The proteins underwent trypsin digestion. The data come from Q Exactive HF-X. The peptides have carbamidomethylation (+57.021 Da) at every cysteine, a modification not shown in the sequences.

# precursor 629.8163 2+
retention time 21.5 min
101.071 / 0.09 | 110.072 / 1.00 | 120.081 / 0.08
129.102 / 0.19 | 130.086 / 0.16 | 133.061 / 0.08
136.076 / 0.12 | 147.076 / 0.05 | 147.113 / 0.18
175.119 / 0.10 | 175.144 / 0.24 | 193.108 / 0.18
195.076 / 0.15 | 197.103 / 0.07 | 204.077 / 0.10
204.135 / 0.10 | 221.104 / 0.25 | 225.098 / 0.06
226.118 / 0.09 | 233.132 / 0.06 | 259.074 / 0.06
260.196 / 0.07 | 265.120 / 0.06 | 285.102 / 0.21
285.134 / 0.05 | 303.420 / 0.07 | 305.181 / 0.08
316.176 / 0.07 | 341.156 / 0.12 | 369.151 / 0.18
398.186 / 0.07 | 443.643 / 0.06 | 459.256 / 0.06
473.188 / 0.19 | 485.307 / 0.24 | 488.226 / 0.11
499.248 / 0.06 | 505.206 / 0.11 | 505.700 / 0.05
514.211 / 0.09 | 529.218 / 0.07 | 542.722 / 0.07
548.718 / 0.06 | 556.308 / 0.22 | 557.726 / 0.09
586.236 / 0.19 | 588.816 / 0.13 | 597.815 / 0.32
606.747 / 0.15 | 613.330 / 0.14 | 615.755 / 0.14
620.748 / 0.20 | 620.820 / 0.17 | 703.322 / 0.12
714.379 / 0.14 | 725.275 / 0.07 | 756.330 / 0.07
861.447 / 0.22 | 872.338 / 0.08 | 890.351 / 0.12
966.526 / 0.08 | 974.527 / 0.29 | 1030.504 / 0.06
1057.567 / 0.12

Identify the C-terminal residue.
Lysine [K].

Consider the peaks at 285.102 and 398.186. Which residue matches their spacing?
The peaks are 113.084 apart, matching leucine or isoleucine (L/I) with residue mass 113.084.

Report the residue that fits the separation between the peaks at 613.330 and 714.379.
The distance between the peaks is 101.049, which fits the residue mass of threonine (T), 101.048.

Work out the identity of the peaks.
mz,ion
110.072,immonium H
120.081,immonium F
129.102,y1-18
130.086,y1-17
147.113,y1
204.135,y2
221.104,b2-64
285.102,b2
305.181,y3
398.186,b3
459.256,y5
556.308,y6
597.815,prec-64^2
613.330,y7
703.322,b6
714.379,y8
861.447,y9
974.527,y10
1057.567,y11-64

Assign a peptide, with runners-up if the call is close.
HM(ox)IFTGPPGTGK 0.99

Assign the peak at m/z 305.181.
Peak at m/z 305.181, assigned y3: the last 3 residues (TGK), charge 1+.

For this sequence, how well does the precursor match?
Theoretical m/z 629.8161; mass error +0.4 ppm.

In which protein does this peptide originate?
ESX-1 secretion system protein EccA1 (eccA1, P9WPH9, Mycobacterium tuberculosis), residues 329 to 340.

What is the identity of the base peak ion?
You are looking at immonium H at m/z 110.072, which corresponds to the immonium ion of histidine.